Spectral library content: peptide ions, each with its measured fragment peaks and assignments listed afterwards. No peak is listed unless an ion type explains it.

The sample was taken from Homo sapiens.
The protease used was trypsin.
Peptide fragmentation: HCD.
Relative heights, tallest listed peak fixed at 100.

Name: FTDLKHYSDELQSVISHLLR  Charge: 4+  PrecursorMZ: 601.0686
101.071 7 Q immonium
110.071 17 H immonium
120.081 100 F immonium
136.075 16 Y immonium
175.119 15 y1+
201.123 6 int IS
203.066 4 int SD
217.081 5 int TD
221.128 19 a2+
225.098 6 int SH
242.150 4 int LQ
245.076 5 int DE
249.122 5 b2+
269.676 8 y4++
288.202 8 y2+
301.129 5 int HY
313.191 6 y5++
338.181 8 int ISH
346.138 4 b3-H2O+
364.148 4 b3+
369.734 4 y6++
401.286 11 y3+
451.267 3 int ISHL
518.303 5 y9-NH3++
538.345 14 y4+
618.777 5 b10++
625.376 43 y5+
724.377 5 b6-H2O+
738.459 39 y6+
837.526 11 y7+
924.561 23 y8+
1052.619 8 y9+
Conf.: near certain

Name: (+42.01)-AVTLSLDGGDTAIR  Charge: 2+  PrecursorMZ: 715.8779
175.119 18 y1+
185.129 92 a2+
187.145 24 int TL-CO
195.111 14 b2-H2O+
213.124 52 b2+
215.140 12 int TL
296.161 43 b3-H2O+
314.172 34 b3+
460.289 43 y4+
575.320 9 y5+
632.339 7 y6+
689.358 80 y7+
804.385 75 y8+
917.468 36 y9+
986.489 7 y10-H2O+
1004.499 100 y10+
1117.589 35 y11+
1218.631 44 y12+
Conf.: near certain